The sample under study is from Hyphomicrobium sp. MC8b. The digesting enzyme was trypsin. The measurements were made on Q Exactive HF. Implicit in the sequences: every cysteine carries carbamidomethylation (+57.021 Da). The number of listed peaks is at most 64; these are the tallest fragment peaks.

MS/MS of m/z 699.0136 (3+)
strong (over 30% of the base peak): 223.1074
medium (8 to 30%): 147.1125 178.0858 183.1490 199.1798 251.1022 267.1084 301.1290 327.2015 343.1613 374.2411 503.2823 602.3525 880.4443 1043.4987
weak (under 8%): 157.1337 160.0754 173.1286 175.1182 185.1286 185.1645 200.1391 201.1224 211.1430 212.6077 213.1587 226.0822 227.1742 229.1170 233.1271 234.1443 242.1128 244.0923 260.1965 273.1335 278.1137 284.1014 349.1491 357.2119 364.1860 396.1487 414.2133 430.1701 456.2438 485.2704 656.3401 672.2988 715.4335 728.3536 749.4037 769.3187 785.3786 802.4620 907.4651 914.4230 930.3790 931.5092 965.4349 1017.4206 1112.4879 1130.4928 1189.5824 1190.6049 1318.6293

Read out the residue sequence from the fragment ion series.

The precursor ion (m/z 699.0136, charge 3+) has a neutral mass of 2094.019 Da.

We read the y series from the C-terminus, starting from water plus a proton (19.018):
y1 147.1125: +128.0947 = K
y2 260.1965: +113.0840 = L/I
y3 374.2411: +114.0446 = N
y4 503.2823: +129.0412 = E
y5 602.3525: +99.0702 = V
y6 715.4335: +113.0810 = L/I
y7 802.4620: +87.0285 = S
y8 931.5092: +129.0472 = E
y10 1189.5824: +258.0732 = tentatively E + E
y11 1318.6293: +129.0469 = E
From the final y ion to the full peptide (MH+): 776.40 = residues left unassigned

b-ion ladder, read starting at the N-terminus, from a single proton (1.007):
b2 251.1022: +250.0949 = possibly S + Y (order not shown)
b3 364.1860: +113.0838 = L/I

From b 364.1860, y 1318.6293 and the neutral mass: 413.22 = residues left unassigned

Sequence with mass gaps: [gap 250.0949]L[gap 413.22]E[gap 258.0732]ESLVENLK. Leu and Ile weigh the same, so both are written L.

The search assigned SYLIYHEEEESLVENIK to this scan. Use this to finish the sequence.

250.0949 = SY (calculated 250.095)
413.22 = IYH (calculated 413.206)
258.0732 = EE (calculated 258.085)
Total: 2094.016 Da calculated, 2094.019 Da from the precursor.

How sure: 99%
Peak identities: 147.1125 -> y1, 260.1965 -> y2, 374.2411 -> y3, 503.2823 -> y4, 602.3525 -> y5, 715.4335 -> y6, 802.4620 -> y7, 931.5092 -> y8, 1189.5824 -> y10, 1318.6293 -> y11, 728.3536 -> y12(2+), 251.1022 -> b2, 364.1860 -> b3, 357.2119 -> y3-NH3, 485.2704 -> y4-H2O, 223.1074 -> a2, 173.1286 -> int(SL-CO), 185.1645 -> int(LV-CO), 199.1798 -> int(LI-CO), 201.1224 -> int(SL), 213.1587 -> int(LV), 226.0822 -> int(EN-H2O), 227.1742 -> int(LI), 229.1170 -> int(VE), 244.0923 -> int(EN), 267.1084 -> int(HE), 273.1335 -> int(YH-CO), 301.1290 -> int(YH), 343.1613 -> int(VEN), 396.1487 -> int(HEE), 414.2133 -> int(IYH), 430.1701 -> int(YHE), 456.2438 -> int(LVEN)